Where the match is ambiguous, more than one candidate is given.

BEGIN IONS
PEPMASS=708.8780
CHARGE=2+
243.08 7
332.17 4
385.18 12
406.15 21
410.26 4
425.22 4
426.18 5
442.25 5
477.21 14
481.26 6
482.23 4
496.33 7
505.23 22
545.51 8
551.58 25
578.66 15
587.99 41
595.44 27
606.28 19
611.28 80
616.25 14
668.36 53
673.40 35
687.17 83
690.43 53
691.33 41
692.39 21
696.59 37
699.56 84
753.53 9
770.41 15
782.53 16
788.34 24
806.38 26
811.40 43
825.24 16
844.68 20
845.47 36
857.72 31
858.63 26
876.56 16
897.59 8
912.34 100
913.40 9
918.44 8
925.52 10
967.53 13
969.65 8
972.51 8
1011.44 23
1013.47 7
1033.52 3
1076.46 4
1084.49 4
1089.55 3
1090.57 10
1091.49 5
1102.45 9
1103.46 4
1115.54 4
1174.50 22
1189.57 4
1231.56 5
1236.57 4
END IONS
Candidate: IEYVTVTPEGFR[Label:13C(6)], probability 99%
Mass error: +1.6 ppm
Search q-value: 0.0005
Protein: Transcription elongation factor SPT6 (SUPT6H, Q7KZ85)
Residues: 1484-1495
Neutral mass: 1415.741 Da
Order not fixed by the main ion series: I1-E2, V6-T7, P8-E9
Peak identities: 385.18 y3, 611.28 y5, 811.40 y7, 912.34 y8, 1011.44 y9, 1174.50 y10, 587.99 y10²⁺, 243.08 b2, 406.15 b3, 505.23 b4, 606.28 b5, 806.38 b7, 1089.55 b10, 1236.57 b11, 496.33 y4-H2O, 788.34 b7-H2O, 477.21 a4, 699.56 precursor-H2O²⁺, 913.40 y8 iso1

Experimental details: Organism(s): Homo sapiens. Recorded for this sample: strain: 293T; material: cell lysate; extract: streptavidin affinity purification. Cleaved with trypsin. The instrument used was LTQ Orbitrap Velos. The fragment scans are low resolution (about ±0.5 m/z).